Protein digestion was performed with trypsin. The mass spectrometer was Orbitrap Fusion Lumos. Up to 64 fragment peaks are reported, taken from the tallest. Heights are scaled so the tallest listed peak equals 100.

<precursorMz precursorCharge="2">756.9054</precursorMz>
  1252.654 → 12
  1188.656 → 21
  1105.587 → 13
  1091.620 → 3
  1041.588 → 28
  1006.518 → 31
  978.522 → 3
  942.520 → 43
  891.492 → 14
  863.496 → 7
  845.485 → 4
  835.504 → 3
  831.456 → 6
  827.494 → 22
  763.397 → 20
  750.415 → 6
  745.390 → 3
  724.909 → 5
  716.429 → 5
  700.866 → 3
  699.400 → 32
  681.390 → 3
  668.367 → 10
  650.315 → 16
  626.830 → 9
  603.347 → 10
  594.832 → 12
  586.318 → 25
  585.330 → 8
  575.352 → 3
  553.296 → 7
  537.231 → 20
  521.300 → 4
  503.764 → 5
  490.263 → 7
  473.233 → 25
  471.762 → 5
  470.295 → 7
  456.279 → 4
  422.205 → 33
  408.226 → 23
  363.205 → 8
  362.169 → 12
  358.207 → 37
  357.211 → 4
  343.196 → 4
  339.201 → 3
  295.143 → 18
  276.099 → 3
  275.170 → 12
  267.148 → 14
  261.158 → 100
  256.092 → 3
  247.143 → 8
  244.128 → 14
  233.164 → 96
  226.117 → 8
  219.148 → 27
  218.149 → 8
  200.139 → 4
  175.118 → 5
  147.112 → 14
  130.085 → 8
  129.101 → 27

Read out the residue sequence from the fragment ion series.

The precursor is at m/z 756.9054, its charge is 2+, and its neutral mass is 1511.796 Da.

y series, C-terminal end first, starting from the mass of water plus a proton (19.018):
y1 147.112: +128.094 = K
y2 218.149: +71.037 = A
y3 275.170: +57.021 = G
y4 422.205: +147.035 = M(+15.99)
y5 537.231: +115.026 = D
y6 650.315: +113.084 = L/I
y7 763.397: +113.082 = L/I
y8 891.492: +128.095 = K
y9 1006.518: +115.026 = D
y10 1105.587: +99.069 = V
y11 1252.654: +147.067 = F
Remaining mass between the last y ion and MH+: 260.15 = a gap that fits F + L/I (order open)

b series read N-terminus first; origin at a proton (1.007):
b2 261.158: +260.151 = a gap that fits F + L/I (order open)
b3 408.226: +147.068 = F
b 750.415: +342.189 = a gap that fits R + W (order open)
b 863.496: +113.081 = L/I

Reading, N- to C-terminus: <260.151>FVDKLLDM(+15.99)GAK (unresolved stretches are given as masses). I and L are not distinguished.

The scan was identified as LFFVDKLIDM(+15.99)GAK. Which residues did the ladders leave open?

Gap 260.151 -> LF (260.152)
Calculated mass 1511.806 Da; observed 1511.796 Da.

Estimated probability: 99%
Annotated peaks:
- 261.158: b(2)
- 233.164: a(2)
- 942.520: y(9)-CH4SO
- 358.207: y(4)-CH4SO
- 422.205: y(4)
- 699.400: y(7)-CH4SO
- 1006.518: y(9)
- 1041.588: y(10)-CH4SO
- 129.101: y(1)-H2O
- 219.148: int. FV-CO
- 586.318: y(6)-CH4SO
- 473.233: y(5)-CH4SO
- 408.226: b(3)
- 827.494: y(8)-CH4SO
- 1188.656: y(11)-CH4SO
- 537.231: y(5)
- 763.397: y(7)
- 295.143: int. FF
- 650.315: y(6)
- 267.148: int. FF-CO
- 244.128: int. DK
- 891.492: y(8)
- 147.112: y(1)
- 1105.587: y(10)
- 594.832: y(11)-CH4SO++
- 362.169: int. FVD
- 1252.654: y(11)
- 275.170: y(3)
- 626.830: y(11)++
- 247.143: int. FV
- 218.149: y(2)
- 130.085: y(1)-NH3
- 470.295: int. DKLI
- 553.296: y(10)++
- 863.496: b(7)
- 490.263: int. FVDK
- 750.415: b(6)
- 471.762: y(9)-CH4SO++
- 724.909: precursor-CH4SO++
- 503.764: y(9)++
- 456.279: int. VDKL
- 357.211: int. DKL
- 521.300: y(10)-CH4SO++
- 845.485: b(7)-H2O
- 200.139: y(2)-H2O
- 343.196: int. VDK
- 745.390: y(7)-H2O
- 276.099: int. M(+15.99)GA
- 835.504: a(7)